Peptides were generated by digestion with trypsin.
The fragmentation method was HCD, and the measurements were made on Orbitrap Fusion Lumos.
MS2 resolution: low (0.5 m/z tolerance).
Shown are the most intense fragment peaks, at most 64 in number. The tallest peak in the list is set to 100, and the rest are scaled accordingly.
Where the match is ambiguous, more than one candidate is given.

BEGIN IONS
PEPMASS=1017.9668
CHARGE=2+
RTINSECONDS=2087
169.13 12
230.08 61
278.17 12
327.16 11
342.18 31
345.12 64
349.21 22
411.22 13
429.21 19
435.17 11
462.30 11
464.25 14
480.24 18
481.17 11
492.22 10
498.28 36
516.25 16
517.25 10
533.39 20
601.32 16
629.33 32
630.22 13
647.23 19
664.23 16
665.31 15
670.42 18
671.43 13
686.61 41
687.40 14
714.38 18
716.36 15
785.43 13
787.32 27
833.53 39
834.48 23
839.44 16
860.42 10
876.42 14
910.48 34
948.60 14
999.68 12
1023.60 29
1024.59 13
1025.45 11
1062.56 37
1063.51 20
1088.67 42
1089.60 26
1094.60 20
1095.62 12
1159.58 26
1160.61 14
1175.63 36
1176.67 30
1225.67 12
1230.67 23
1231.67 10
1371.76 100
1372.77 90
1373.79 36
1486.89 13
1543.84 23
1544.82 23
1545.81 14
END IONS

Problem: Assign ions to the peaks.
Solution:
y2 278.17
y3 349.21
y4 462.30
y5 533.39
y6 670.42
y7 833.53
y8 948.60
y9 1062.56
y10 1175.63
y12 1371.76
y12^2+ 686.61
y13 1486.89
y14 1543.84
b2 230.08
b3 345.12
b4 492.22
b6 664.23
b8 860.42
b14^2+ 787.32
y5-17 516.25
b3-18 327.16
b6-17 647.23
a4 464.25
y7 13C 834.48
y9 13C 1063.51
y10 13C 1176.67
y12 13C 1372.77
y14 13C 1544.82

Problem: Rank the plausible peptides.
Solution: NDDFGDPVINDYHAIAMK - 0.99

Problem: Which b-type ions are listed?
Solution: b2, b3, b4, b6, b8 and b14.

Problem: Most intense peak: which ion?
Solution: You are looking at y12 at m/z 1371.76, which corresponds to the last 12 residues (PVINDYHAIAMK), charge 1+.